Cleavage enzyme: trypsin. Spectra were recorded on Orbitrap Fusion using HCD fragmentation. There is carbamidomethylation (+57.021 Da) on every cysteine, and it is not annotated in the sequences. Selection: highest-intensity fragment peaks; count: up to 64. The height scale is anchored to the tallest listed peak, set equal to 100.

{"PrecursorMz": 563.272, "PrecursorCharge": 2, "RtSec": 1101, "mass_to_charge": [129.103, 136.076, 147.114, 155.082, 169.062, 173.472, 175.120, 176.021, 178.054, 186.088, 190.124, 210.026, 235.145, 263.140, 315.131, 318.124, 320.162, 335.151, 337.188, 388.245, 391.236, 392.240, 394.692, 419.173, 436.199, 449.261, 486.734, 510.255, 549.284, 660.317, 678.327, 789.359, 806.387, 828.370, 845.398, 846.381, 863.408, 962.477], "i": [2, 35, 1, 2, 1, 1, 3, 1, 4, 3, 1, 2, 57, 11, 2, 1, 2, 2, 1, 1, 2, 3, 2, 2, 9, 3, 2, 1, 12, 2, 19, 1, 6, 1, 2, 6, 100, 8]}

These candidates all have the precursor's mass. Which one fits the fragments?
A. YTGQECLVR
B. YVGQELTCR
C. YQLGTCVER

Candidate B. Matches among the b and y ions: 2 for A, 10 for B and 2 for C.

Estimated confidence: 0.99
Marked peaks: 136.076 = Imm-Y; 175.120 = y1; 186.088 = int GQ; 235.145 = a2; 263.140 = b2; 315.131 = int GQE; 318.124 = y2-NH3; 320.162 = b3; 335.151 = y2; 394.692 = y6-H2O²⁺; 419.173 = y3-NH3; 436.199 = y3; 549.284 = y4; 660.317 = y5-H2O; 678.327 = y5; 789.359 = y6-NH3; 806.387 = y6; 845.398 = y7-H2O; 846.381 = y7-NH3; 863.408 = y7; 962.477 = y8